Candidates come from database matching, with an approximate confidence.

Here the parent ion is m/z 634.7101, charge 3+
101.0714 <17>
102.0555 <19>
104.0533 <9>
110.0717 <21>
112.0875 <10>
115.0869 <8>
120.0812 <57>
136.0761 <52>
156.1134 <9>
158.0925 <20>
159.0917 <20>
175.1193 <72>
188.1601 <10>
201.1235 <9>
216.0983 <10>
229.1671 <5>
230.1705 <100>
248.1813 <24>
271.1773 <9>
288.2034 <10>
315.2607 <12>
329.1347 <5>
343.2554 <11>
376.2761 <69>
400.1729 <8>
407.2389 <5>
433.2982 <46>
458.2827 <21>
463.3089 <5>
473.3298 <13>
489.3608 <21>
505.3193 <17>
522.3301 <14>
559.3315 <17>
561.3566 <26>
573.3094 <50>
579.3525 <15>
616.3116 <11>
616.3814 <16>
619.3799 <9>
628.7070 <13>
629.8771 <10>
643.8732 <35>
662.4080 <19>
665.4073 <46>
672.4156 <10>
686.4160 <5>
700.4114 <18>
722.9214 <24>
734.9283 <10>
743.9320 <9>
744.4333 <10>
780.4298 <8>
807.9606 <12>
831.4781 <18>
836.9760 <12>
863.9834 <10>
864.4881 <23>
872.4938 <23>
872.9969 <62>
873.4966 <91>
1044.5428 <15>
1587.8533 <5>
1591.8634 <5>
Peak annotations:
m/z 175.12: y1
m/z 288.20: y2
m/z 616.38: y5
m/z 665.41: y9^2
m/z 722.92: y10^2
m/z 780.43: y11^2
m/z 343.26: b1
m/z 458.28: b2
m/z 573.31: b3
m/z 522.33: b5^2
m/z 579.35: b6^2
m/z 643.87: b7^2
m/z 700.41: b8^2
m/z 743.93: b9^2
m/z 807.96: b10^2
m/z 158.09: y1-NH3
m/z 271.18: y2-NH3
m/z 734.93: b9-H2O^2
m/z 315.26: a1
m/z 628.71: prec-H2O^3
m/z 101.07: imm. Q
m/z 102.06: imm. E
m/z 112.09: imm. R-NH3
m/z 230.17: cleaved tag
m/z 744.43: b9^2 isotope
Putative peptide: [+229.1629]-LDDLK[+229.1629]NELSQLR
Confidence: very strong
Formula: C77[13C]8H146N20[15N]2O26 | Theoretical neutral mass: 1901.0988 Da | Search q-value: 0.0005 | Protein match: Large ribosomal subunit protein uL29 (RPL35, A0A669DQU4) | Location: 36-47 | Organism: Oreochromis niloticus | Cleavage: one end was not made by the enzyme

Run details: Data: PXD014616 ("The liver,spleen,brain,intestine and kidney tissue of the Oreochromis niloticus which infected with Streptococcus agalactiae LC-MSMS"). The biological material was derived from Oreochromis niloticus niloticus. The proteins were cleaved with trypsin. Note that the data were acquired on Q Exactive with HCD fragmentation.